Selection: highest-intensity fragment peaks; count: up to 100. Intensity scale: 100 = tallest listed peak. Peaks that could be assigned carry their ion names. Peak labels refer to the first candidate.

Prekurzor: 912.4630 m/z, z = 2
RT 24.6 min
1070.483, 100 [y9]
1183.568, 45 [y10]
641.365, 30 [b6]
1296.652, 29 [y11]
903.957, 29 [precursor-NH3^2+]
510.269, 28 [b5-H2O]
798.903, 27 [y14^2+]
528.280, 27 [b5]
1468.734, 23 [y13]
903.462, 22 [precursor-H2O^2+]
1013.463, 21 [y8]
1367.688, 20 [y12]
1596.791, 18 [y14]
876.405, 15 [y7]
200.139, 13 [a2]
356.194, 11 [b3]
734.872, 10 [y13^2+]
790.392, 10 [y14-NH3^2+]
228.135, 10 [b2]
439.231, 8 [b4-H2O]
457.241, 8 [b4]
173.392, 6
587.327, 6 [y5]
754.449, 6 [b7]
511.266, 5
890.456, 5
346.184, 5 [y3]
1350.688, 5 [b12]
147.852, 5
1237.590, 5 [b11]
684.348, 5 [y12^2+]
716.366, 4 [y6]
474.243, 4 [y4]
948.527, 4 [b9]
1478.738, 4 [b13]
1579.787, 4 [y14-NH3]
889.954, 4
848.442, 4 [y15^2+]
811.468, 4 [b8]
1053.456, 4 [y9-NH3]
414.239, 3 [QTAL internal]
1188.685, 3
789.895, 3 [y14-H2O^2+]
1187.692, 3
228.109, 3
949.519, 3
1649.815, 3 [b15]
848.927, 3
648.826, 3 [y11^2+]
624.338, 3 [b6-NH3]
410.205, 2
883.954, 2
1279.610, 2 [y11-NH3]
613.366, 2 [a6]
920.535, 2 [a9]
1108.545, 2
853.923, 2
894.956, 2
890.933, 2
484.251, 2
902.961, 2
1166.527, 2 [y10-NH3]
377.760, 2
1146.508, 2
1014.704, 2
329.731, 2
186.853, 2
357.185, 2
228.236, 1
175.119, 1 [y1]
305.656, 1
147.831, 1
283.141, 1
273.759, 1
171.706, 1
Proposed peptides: {"[Carbamidomethyl]-AVQTALIGHC[Carbamidomethyl]ELQGNR": "75%", "other": "25%"}

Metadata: Derived from Ferrimicrobium acidiphilum DSM 19497. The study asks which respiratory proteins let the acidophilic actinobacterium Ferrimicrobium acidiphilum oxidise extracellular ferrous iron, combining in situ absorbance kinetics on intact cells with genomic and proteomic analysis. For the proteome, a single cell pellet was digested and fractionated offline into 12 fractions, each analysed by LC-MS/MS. The proteins were cleaved with trypsin. Acquisition details: instrument Orbitrap Fusion, fragmentation HCD.